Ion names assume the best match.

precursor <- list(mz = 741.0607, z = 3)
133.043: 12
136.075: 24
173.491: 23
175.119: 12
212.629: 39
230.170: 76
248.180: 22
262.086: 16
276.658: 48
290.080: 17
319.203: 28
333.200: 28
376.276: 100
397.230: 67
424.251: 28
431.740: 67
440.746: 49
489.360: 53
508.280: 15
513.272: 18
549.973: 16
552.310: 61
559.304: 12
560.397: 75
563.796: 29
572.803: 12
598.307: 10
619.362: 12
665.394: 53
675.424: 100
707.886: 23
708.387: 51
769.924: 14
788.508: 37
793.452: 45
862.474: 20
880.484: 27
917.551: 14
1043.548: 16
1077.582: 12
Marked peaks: 376.276 [y1], 489.360 [y2], 560.397 [y3], 675.424 [y4], 788.508 [y5], 917.551 [y6], 1077.582 [y7], 424.251 [b1], 212.629 [b1^2+], 552.310 [b2], 276.658 [b2^2+], 665.394 [b3], 333.200 [b3^2+], 793.452 [b4], 397.230 [b4^2+], 880.484 [b5], 440.746 [b5^2+], 1043.548 [b6], 572.803 [b7^2+], 862.474 [b5-H2O], 431.740 [b5-H2O^2+], 513.272 [b6-H2O^2+], 563.796 [b7-H2O^2+], 262.086 [TC[Carbamidomethyl] internal], 290.080 [C[Carbamidomethyl]E internal], 133.043 [Imm-C(cam)], 136.075 [Imm-Y], 230.170 [whole tag]
Top candidate: [TMT6plex]-H[Carbamidomethyl]QIQSYTC[Carbamidomethyl]EIDALK[TMT6plex]
Estimated confidence: strong
Competing matches: none
Modifications: a TMT 6/10/11-plex tag on the N-terminus, carbamidomethylation on H1, carbamidomethylation on C8 and a TMT 6/10/11-plex tag on K14 | Molecular formula: C91[13C]8H159N23[15N]2O30S | Calculated mass: 2220.1614 Da | Explained intensity: 83% | Bonds covered: 13 of 13 | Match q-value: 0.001

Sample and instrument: In terms of species, the sample is from Sus scrofa domesticus. Conditions of this sample: strain: Large White; material: myocardial tissue. enzyme=trypsin. MS/MS on Orbitrap Fusion, fragmentation by HCD.